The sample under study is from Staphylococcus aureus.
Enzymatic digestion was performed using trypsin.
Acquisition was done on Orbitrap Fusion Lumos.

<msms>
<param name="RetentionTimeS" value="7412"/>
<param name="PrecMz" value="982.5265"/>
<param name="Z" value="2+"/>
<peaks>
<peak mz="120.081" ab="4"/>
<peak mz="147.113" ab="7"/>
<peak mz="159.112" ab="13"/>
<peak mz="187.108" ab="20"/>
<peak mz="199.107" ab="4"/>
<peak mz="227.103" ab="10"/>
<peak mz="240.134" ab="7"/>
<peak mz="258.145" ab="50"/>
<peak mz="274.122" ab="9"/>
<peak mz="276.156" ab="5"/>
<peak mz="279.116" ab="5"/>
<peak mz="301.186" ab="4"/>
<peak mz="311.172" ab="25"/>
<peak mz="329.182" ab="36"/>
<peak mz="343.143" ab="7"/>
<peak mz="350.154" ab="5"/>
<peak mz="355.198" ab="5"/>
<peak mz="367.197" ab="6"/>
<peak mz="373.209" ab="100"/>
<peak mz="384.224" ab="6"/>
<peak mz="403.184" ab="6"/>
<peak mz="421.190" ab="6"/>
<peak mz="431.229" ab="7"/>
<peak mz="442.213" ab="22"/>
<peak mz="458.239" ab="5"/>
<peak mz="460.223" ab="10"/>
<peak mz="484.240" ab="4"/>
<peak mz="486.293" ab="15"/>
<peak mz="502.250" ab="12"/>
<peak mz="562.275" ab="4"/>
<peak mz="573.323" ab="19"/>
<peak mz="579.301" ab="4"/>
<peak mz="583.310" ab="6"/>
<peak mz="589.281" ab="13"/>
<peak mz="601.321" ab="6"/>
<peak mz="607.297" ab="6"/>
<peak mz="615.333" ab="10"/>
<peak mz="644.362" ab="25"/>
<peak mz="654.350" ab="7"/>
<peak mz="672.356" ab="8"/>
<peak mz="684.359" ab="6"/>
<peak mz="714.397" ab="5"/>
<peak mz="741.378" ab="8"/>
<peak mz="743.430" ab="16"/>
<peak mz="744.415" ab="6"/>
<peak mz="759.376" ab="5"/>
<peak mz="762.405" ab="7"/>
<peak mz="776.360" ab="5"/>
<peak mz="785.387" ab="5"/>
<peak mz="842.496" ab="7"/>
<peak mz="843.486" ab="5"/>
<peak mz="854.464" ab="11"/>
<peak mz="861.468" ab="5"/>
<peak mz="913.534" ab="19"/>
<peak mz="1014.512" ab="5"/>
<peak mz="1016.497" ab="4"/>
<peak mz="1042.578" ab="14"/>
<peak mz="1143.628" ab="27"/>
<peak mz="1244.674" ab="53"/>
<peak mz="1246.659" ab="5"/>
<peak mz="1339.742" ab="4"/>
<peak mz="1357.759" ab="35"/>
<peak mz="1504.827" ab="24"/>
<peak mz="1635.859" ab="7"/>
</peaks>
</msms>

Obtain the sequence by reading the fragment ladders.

Precursor m/z 982.5265 at 2+ works out to 1963.038 Da neutral mass.

y ions read from the C-terminal end; the starting point is water plus a proton (19.018):
y1 147.113: +128.095 = K
y2 276.156: +129.043 = E
y3 373.209: +97.053 = P
y4 486.293: +113.084 = L/I
y5 573.323: +87.030 = S
y6 644.362: +71.039 = A
y7 743.430: +99.068 = V
y8 842.496: +99.066 = V
y9 913.534: +71.038 = A
y10 1042.578: +129.044 = E
y11 1143.628: +101.050 = T
y12 1244.674: +101.046 = T
y13 1357.759: +113.085 = L/I
y14 1504.827: +147.068 = F
y15 1635.859: +131.032 = M
Delta mass, final y ion to intact peptide (MH+): 328.19 = an open gap

For the b series, read from the N-terminus and start from a proton (1.007):
b2 187.108: +186.101 = a gap (could be S + V, in either order)
b3 258.145: +71.037 = A
b4 329.182: +71.037 = A
b5 460.223: +131.041 = M
b6 607.297: +147.074 = F

These steps get as far as <gap 186.101>AAMFLTTEAVVASLPEK, leaving the gaps open. L = Leu or Ile.

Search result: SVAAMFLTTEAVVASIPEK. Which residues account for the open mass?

186.101 Da is SV, whose residues add up to 186.100.
The whole peptide comes to 1963.034 Da, against 1963.038 measured.

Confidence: 0.99
Peak identities:
120.08,imm. F
147.11,y1
159.11,a2
187.11,b2
199.11,internal-PE-CO
227.10,internal-PE
240.13,b3-H2O
258.15,b3
274.12,internal-AAM
276.16,y2
279.12,internal-MF
301.19,a4
311.17,b4-H2O
329.18,b4
350.15,internal-AMF
355.20,y3-H2O
373.21,y3
403.18,internal-TTEA
421.19,internal-AAMF
442.21,b5-H2O
460.22,b5
486.29,y4
573.32,y5
589.28,b6-H2O
607.30,b6
644.36,y6
743.43,y7
842.50,y8
913.53,y9
1042.58,y10
1143.63,y11
1244.67,y12
1339.74,y13-H2O
1357.76,y13
1504.83,y14
1635.86,y15